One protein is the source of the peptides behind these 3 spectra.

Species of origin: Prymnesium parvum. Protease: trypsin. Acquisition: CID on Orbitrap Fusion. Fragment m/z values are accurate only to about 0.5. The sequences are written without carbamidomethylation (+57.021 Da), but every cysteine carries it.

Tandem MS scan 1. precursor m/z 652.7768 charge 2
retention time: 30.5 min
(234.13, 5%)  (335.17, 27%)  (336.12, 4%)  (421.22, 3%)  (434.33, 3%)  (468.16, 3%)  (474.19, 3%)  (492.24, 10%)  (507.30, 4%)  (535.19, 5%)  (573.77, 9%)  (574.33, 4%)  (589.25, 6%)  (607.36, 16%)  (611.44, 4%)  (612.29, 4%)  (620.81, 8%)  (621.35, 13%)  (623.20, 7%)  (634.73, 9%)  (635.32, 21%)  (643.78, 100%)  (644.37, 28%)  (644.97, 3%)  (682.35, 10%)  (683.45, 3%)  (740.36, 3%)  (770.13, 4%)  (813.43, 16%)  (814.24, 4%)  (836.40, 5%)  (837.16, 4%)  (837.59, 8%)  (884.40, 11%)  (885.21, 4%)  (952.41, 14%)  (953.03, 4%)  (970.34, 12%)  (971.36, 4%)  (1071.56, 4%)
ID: GTDM(ox)AMM(ox)TVTSK - confident
Explained peaks:
(234.13, 5%)[y2]  (335.17, 27%)[y3]  (336.12, 4%)[?]  (421.22, 3%)[b4]  (434.33, 3%)[y4]  (468.16, 3%)[?]  (474.19, 3%)[b5-H2O]  (492.24, 10%)[b5]  (507.30, 4%)[?]  (535.19, 5%)[y5]  (573.77, 9%)[y10^2]  (574.33, 4%)[?]  (589.25, 6%)[?]  (607.36, 16%)[?]  (611.44, 4%)[?]  (612.29, 4%)[?]  (620.81, 8%)[?]  (621.35, 13%)[?]  (623.20, 7%)[b6]  (634.73, 9%)[?]  (635.32, 21%)[?]  (643.78, 100%)[prec-H2O^2]  (644.37, 28%)[?]  (644.97, 3%)[?]  (682.35, 10%)[y6]  (683.45, 3%)[y6+i]  (740.36, 3%)[?]  (770.13, 4%)[b7]  (813.43, 16%)[y7]  (814.24, 4%)[y7+i]  (836.40, 5%)[?]  (837.16, 4%)[?]  (837.59, 8%)[?]  (884.40, 11%)[y8]  (885.21, 4%)[y8+i]  (952.41, 14%)[b9-H2O]  (953.03, 4%)[?]  (970.34, 12%)[b9]  (971.36, 4%)[b9+i]  (1071.56, 4%)[?]

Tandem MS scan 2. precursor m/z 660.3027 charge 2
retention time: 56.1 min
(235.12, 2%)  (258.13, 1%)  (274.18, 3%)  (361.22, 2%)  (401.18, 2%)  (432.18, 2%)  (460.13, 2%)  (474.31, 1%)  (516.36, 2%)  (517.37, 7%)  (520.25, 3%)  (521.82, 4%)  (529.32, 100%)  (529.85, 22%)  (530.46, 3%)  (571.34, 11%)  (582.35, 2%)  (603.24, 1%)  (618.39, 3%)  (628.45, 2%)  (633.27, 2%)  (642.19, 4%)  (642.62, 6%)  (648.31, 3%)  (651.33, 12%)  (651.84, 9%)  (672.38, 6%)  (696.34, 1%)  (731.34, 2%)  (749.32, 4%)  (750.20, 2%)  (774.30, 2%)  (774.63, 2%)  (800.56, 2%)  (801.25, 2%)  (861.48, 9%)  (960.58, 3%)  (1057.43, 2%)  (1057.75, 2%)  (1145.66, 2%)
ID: DFPCQTPAEVR - confident
Explained peaks:
(235.12, 2%)[a2]  (258.13, 1%)[?]  (274.18, 3%)[y2]  (361.22, 2%)[?]  (401.18, 2%)[?]  (432.18, 2%)[?]  (460.13, 2%)[?]  (474.31, 1%)[y4]  (516.36, 2%)[?]  (517.37, 7%)[?]  (520.25, 3%)[b4]  (521.82, 4%)[?]  (529.32, 100%)[y9^2]  (529.85, 22%)[?]  (530.46, 3%)[?]  (571.34, 11%)[y5]  (582.35, 2%)[?]  (603.24, 1%)[?]  (618.39, 3%)[?]  (628.45, 2%)[?]  (633.27, 2%)[?]  (642.19, 4%)[?]  (642.62, 6%)[?]  (648.31, 3%)[b5]  (651.33, 12%)[prec-H2O^2]  (651.84, 9%)[?]  (672.38, 6%)[y6]  (696.34, 1%)[?]  (731.34, 2%)[b6-H2O]  (749.32, 4%)[b6]  (750.20, 2%)[b6+i]  (774.30, 2%)[?]  (774.63, 2%)[?]  (800.56, 2%)[y7]  (801.25, 2%)[?]  (861.48, 9%)[?]  (960.58, 3%)[y8]  (1057.43, 2%)[y9]  (1057.75, 2%)[?]  (1145.66, 2%)[b10]

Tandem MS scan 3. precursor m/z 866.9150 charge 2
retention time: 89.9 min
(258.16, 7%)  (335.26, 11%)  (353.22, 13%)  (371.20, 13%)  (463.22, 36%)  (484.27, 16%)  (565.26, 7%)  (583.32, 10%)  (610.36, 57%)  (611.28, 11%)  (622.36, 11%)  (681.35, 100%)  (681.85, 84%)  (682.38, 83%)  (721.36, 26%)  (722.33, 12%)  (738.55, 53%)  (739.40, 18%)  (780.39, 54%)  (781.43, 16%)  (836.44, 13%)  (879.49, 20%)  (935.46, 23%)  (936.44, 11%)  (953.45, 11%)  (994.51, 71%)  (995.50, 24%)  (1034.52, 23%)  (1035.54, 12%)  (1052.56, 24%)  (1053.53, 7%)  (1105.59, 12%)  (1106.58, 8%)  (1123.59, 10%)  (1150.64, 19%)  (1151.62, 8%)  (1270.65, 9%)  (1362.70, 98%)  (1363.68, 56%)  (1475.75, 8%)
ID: EQLPDGVDVVAFQCR - confident
Explained peaks:
(258.16, 7%)[b2]  (335.26, 11%)[y2]  (353.22, 13%)[b3-H2O]  (371.20, 13%)[b3]  (463.22, 36%)[y3]  (484.27, 16%)[?]  (565.26, 7%)[b5-H2O]  (583.32, 10%)[b5]  (610.36, 57%)[y4]  (611.28, 11%)[y4+i]  (622.36, 11%)[b6-H2O]  (681.35, 100%)[y5]  (681.85, 84%)[y12^2]  (682.38, 83%)[?]  (721.36, 26%)[b7-H2O]  (722.33, 12%)[?]  (738.55, 53%)[y13^2]  (739.40, 18%)[b7]  (780.39, 54%)[y6]  (781.43, 16%)[y6+i]  (836.44, 13%)[b8-H2O]  (879.49, 20%)[y7]  (935.46, 23%)[b9-H2O]  (936.44, 11%)[?]  (953.45, 11%)[b9]  (994.51, 71%)[y8]  (995.50, 24%)[y8+i]  (1034.52, 23%)[b10-H2O]  (1035.54, 12%)[?]  (1052.56, 24%)[b10]  (1053.53, 7%)[b10+i]  (1105.59, 12%)[b11-H2O]  (1106.58, 8%)[?]  (1123.59, 10%)[b11]  (1150.64, 19%)[y10]  (1151.62, 8%)[y10+i]  (1270.65, 9%)[b12]  (1362.70, 98%)[y12]  (1363.68, 56%)[y12+i]  (1475.75, 8%)[y13]

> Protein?
sulfate adenylyltransferase (AB1Y20_018687, A0AB34JS56).

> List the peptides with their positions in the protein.
GTDMAMMTVTSK (130-141), DFPCQTPAEVR (189-199), EQLPDGVDVVAFQCR (200-214).

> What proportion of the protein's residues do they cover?
Of 416 residues, they cover 38 (9%).